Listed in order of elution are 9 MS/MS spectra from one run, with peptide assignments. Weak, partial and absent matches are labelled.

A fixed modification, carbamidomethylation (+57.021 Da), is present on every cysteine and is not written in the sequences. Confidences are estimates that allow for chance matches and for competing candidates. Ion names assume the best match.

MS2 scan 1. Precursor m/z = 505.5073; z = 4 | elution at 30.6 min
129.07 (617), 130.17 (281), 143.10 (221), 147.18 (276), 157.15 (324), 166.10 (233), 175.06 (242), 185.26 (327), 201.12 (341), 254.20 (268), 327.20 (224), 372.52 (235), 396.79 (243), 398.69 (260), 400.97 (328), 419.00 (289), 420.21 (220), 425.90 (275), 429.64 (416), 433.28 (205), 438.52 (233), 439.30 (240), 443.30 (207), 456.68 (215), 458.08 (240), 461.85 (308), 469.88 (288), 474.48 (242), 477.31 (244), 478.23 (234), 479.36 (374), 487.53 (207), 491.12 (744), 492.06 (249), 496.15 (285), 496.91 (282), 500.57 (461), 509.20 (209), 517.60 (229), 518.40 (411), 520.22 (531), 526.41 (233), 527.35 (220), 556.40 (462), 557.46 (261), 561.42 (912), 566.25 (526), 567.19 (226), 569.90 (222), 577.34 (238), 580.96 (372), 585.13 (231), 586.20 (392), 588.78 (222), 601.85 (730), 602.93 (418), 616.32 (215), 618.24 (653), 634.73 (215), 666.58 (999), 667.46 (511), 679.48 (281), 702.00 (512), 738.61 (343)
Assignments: 666.58 y(12) 2+, 601.85 y(11) 2+, 129.07 y(1)-H2O, 520.22 b(5), 566.25 y(10) 2+, 702.00 y(13) 2+, 201.12 a(2), 147.18 y(1), 327.20 y(3)-H2O
Peptide call: [Carbamyl]-GKGYAPAEASADRYHGVVK
Chance of being right: 0.75
Could also be: anything else (confidence 0.25)
Measured neutral mass: 2018.000 Da

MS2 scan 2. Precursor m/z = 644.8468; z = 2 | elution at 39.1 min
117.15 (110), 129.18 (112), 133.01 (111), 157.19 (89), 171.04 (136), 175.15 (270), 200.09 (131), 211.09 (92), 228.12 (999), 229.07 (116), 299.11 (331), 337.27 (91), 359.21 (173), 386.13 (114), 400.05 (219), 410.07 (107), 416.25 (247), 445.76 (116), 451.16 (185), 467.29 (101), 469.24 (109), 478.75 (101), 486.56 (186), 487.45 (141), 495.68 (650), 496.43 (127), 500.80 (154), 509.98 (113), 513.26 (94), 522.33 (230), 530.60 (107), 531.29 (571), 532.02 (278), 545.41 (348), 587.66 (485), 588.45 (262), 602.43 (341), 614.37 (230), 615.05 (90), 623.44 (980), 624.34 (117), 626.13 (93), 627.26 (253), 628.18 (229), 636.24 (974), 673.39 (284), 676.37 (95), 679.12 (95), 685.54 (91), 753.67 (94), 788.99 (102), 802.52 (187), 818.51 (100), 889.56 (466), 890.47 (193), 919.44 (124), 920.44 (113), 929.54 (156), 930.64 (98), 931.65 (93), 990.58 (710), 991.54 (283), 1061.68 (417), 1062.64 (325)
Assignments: 228.12 b(2), 636.24 precursor-H2O 2+, 990.58 y(9), 495.68 y(9) 2+, 531.29 y(10) 2+, 587.66 y(11) 2+, 889.56 y(8), 1061.68 y(10), 545.41 y(5), 299.11 b(3), 1062.64 y(10) iso1, 673.39 y(6), 991.54 y(9) iso1, 175.15 y(1), 416.25 y(4), 400.05 b(4), 890.47 y(8) iso1, 802.52 y(7), 359.21 y(3), 200.09 a(2), 469.24 b(5)-H2O, 337.27 y(6) 2+, 157.19 y(1)-H2O
Peptide call: [Carbamyl]-ALATSEKEGLAR
Chance of being right: 0.85
Could also be: anything else (confidence 0.15)
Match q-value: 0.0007; Measured neutral mass: 1287.679 Da

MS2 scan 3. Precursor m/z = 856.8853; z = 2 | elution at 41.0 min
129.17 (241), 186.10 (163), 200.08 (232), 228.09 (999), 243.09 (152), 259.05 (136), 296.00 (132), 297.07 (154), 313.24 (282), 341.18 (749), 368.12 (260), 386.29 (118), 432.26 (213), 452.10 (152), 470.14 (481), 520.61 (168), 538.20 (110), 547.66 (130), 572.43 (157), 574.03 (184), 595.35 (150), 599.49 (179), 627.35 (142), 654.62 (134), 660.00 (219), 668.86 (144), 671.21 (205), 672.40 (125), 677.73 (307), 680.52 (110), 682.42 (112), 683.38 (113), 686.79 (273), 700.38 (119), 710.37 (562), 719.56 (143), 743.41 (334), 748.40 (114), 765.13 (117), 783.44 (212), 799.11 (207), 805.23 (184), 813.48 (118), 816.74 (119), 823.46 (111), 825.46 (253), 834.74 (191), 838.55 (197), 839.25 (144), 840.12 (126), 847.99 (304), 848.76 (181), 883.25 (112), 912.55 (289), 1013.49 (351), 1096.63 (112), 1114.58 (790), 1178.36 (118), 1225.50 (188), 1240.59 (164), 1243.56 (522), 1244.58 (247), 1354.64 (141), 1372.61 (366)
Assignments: 228.09 b(2), 1114.58 y(9), 341.18 b(3), 710.37 y(5), 1243.56 y(10), 470.14 b(4), 1372.61 y(11), 1013.49 y(8), 743.41 y(12) 2+, 847.99 precursor-H2O 2+, 912.55 y(7), 313.24 a(3), 686.79 y(11) 2+, 825.46 y(6), 1244.58 y(10) iso1, 129.17 y(1)-H2O, 200.08 a(2), 432.26 y(3), 783.44 b(7)-H2O, 1225.50 y(10)-H2O, 1354.64 y(11)-H2O, 700.38 b(6), 683.38 b(6)-NH3
Peptide call: [Formyl]-AQIEETTSDYDREK
Chance of being right: 0.90
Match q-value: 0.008; Measured neutral mass: 1711.756 Da

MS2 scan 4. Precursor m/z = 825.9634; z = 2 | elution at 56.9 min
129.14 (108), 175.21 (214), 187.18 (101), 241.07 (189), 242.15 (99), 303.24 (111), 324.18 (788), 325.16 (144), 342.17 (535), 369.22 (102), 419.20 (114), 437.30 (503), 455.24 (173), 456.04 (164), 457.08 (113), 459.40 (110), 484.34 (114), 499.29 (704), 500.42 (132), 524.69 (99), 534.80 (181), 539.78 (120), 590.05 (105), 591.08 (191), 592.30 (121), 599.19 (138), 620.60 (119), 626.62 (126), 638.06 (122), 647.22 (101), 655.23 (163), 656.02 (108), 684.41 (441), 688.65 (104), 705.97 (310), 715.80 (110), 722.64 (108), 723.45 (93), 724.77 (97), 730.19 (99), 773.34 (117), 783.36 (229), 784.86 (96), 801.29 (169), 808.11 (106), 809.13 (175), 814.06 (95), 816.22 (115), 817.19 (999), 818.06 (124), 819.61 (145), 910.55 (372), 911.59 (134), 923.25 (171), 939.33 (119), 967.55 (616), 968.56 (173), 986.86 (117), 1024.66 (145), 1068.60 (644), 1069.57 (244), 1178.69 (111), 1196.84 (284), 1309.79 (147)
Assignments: 817.19 precursor-H2O 2+, 324.18 b(3)-H2O, 499.29 y(4), 1068.60 y(10), 967.55 y(9), 342.17 b(3), 437.30 b(4)-H2O, 684.41 y(6) or b(6), 910.55 y(8), 705.97 y(13) 2+, 1069.57 y(10) iso1, 175.21 y(1), 241.07 b(2), 534.80 y(10) 2+, 455.24 b(4), 968.56 y(9) iso1, 1309.79 y(12), 1024.66 b(10), 911.59 y(8) iso1, 500.42 y(4) iso1, 484.34 y(9) 2+, 1178.69 y(11)-H2O, 303.24 y(2)
Peptide call: [Formyl]-LVTLQTGPEGKPVQR
Chance of being right: 0.85
Could also be: anything else (confidence 0.15)
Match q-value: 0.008; Source protein: Succinate--CoA ligase [ADP-forming] subunit beta (mtkA, A0A1S1P402); Residues: 81-95; Species: Methylorubrum extorquens; Measured neutral mass: 1649.912 Da

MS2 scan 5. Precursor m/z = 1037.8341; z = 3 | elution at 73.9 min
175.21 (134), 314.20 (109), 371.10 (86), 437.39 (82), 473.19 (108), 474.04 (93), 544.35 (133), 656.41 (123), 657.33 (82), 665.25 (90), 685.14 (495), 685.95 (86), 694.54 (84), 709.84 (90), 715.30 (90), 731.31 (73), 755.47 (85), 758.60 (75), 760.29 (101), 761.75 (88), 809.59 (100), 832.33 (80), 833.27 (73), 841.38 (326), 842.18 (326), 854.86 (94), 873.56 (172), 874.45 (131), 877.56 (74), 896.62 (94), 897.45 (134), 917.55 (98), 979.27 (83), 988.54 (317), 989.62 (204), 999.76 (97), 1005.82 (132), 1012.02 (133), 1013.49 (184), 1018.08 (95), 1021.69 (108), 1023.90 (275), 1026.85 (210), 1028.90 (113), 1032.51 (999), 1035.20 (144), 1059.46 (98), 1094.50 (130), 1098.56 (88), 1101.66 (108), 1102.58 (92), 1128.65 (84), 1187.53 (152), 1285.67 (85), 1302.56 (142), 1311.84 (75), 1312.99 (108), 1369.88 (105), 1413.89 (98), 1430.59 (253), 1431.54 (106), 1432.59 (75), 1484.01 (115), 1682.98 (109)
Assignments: 685.14 y(19) 3+ or y(13) 2+, 841.38 y(16) 2+, 988.54 y(9), 1430.59 b(13), 989.62 y(9) iso1, 873.56 y(8), 1187.53 b(11), 1302.56 b(12), 175.21 y(1), 544.35 y(5), 656.41 y(12) 2+, 1101.66 y(10), 1431.54 b(13) iso1, 1059.46 b(10), 1018.08 y(19)-H2O 2+, 896.62 y(17)-H2O 2+, 1102.58 y(10) iso1, 1098.56 y(21) 2+, 755.47 b(14)-H2O 2+, 437.39 y(8) 2+, 1311.84 y(12), 731.31 b(6)
Peptide call: [Carbamyl]-ATERDDADAAQDQPTDGPLLDLTDAAVKR
Chance of being right: 0.35
Could also be: anything else (confidence 0.65)
Measured neutral mass: 3110.480 Da

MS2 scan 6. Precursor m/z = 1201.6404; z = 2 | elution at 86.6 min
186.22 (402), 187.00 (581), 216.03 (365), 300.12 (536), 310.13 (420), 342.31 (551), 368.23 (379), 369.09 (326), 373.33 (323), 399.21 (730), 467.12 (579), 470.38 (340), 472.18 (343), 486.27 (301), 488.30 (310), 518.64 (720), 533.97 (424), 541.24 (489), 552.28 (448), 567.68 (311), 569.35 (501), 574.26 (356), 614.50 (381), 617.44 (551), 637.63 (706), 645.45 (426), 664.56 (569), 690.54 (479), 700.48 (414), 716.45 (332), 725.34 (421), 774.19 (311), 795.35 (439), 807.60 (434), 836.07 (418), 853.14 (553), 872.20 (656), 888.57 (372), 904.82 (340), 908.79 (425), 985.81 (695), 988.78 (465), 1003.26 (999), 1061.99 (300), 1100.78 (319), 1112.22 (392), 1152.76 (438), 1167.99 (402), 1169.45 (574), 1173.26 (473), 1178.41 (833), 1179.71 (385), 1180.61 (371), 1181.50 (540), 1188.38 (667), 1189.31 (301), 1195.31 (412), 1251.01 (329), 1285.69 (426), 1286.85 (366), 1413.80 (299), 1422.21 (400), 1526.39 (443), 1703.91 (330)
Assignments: 399.21 b(4), 985.81 y(9), 187.00 b(2), 617.44 y(5), 300.12 b(3), 569.35 b(6)-H2O, 1285.69 y(12), 908.79 y(17) 2+, 310.13 y(2), 700.48 b(7), 1286.85 y(12) iso1, 716.45 y(6), 1100.78 y(10), 486.27 b(5)
Peptide call: ADLVSTLNGVFNAN[Deamidated]AVVVVAHYK
Chance of being right: 0.80
Could also be: ADLVSTLN[Deamidated]GVFNANAVVVVAHYK (confidence 0.10)
Too few site-determining ions to place the modification firmly.
Source protein: Large ribosomal subunit protein uL10 (rplJ, A9W8N6); Residues: 7-29; Species: Methylorubrum extorquens; Measured neutral mass: 2401.266 Da

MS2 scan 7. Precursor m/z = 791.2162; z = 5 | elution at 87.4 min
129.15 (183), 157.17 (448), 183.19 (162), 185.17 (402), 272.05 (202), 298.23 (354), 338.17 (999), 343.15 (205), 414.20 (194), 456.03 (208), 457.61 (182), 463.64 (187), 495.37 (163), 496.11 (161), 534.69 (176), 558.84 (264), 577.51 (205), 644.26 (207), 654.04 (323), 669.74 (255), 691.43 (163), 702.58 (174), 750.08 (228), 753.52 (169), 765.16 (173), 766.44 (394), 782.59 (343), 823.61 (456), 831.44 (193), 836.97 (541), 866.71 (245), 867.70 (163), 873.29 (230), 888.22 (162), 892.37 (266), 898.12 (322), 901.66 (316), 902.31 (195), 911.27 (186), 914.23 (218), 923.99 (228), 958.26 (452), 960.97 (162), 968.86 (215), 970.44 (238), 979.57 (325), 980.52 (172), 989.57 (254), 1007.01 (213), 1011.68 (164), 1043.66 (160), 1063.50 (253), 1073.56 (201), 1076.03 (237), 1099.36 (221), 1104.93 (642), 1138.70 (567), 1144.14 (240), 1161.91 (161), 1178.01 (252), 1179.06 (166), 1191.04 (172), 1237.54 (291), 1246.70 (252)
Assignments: 338.17 y(2), 823.61 y(12) 2+ or a(8), 958.26 y(15) 2+, 157.17 a(2) or y(1)-H2O, 185.17 b(2), 298.23 b(3), 979.57 y(7), 892.37 y(6), 558.84 y(8) 2+, 1063.50 y(17) 2+, 1178.01 y(20) 2+, 914.23 b(18) 2+, 831.44 y(21) 3+, 980.52 y(7) iso1
Peptide call: LAILKTPNGENPLVHGATPILGVDVWEHSYYIDYR as its M+1 isotope
Chance of being right: 0.85
Could also be: anything else (confidence 0.15)
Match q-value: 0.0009; Source protein: Superoxide dismutase (sodB, A0A1S1P2J3); Residues: 136-170; Species: Methylorubrum extorquens; Measured neutral mass: 3951.045 Da (M+1 peak)

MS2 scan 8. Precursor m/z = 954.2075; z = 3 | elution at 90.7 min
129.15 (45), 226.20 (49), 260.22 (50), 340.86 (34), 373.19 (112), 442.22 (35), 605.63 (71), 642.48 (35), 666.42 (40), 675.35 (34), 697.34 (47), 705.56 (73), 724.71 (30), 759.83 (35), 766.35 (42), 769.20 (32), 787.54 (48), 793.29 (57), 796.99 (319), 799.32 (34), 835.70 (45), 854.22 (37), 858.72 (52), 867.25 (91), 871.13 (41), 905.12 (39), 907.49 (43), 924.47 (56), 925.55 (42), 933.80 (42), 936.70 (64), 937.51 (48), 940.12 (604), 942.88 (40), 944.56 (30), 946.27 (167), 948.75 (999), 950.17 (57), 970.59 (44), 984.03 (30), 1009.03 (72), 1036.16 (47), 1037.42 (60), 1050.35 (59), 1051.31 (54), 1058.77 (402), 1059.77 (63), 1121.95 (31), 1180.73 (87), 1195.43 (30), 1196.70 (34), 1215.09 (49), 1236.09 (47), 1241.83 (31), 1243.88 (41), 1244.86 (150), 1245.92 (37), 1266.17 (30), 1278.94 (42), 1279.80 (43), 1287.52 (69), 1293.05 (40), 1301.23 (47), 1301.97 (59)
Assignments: 1058.77 b(19) 2+, 796.99 y(21) 3+, 946.27 b(17) 2+, 1244.86 b(22) 2+, 373.19 y(3), 867.25 b(15) 2+, 1180.73 b(21) 2+, 705.56 b(12) 2+, 260.22 y(2), 1301.23 b(23) 2+, 129.15 y(1)-H2O, 970.59 y(8), 1241.83 y(11)
Peptide call: [Carbamyl]-SQVDIRPVRDVTPLLGTPQPFQILK
Chance of being right: 0.30
Could also be: anything else (confidence 0.70)
Measured neutral mass: 2859.601 Da

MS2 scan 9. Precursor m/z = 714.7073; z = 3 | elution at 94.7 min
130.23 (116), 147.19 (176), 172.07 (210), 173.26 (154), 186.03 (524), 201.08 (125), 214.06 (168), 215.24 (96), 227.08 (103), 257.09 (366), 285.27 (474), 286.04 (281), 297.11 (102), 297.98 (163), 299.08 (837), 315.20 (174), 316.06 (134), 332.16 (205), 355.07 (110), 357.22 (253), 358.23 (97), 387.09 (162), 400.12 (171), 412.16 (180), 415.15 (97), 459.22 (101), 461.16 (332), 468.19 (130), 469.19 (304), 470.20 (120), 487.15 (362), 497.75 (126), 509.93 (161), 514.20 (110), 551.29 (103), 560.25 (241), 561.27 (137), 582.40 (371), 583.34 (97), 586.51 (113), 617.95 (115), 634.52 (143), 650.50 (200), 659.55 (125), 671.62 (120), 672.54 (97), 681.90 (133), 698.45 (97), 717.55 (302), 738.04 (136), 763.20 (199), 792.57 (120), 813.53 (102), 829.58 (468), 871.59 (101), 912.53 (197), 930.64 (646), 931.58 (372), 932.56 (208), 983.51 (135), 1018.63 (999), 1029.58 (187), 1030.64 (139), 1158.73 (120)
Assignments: 930.64 y(9), 285.27 b(3), 829.58 y(8), 931.58 y(9) iso1, 257.09 a(3) or y(2)-H2O, 487.15 b(5), 461.16 y(4), 469.19 b(5)-H2O, 560.25 y(5), 172.07 b(2), 332.16 y(3), 912.53 y(9)-H2O, 1029.58 y(10), 147.19 y(1), 315.20 y(3)-NH3, 400.12 b(4), 1030.64 y(10) iso1, 659.55 y(6), 470.20 b(5)-H2O iso1, 459.22 a(5), 698.45 y(7)-H2O
Peptide call: [Carbamyl]-AGLDSLAEGQQVTLGVVEGQK
Chance of being right: 0.90
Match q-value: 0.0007; Measured neutral mass: 2141.100 Da

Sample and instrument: Sample source (organism): Methylorubrum extorquens PA1. The sample: strain: PA1; material: bacterial cells. enzyme=trypsin. Mass spectrometer: Orbitrap Fusion. Fragmentation method: HCD. Fragment m/z values are accurate only to about 0.5.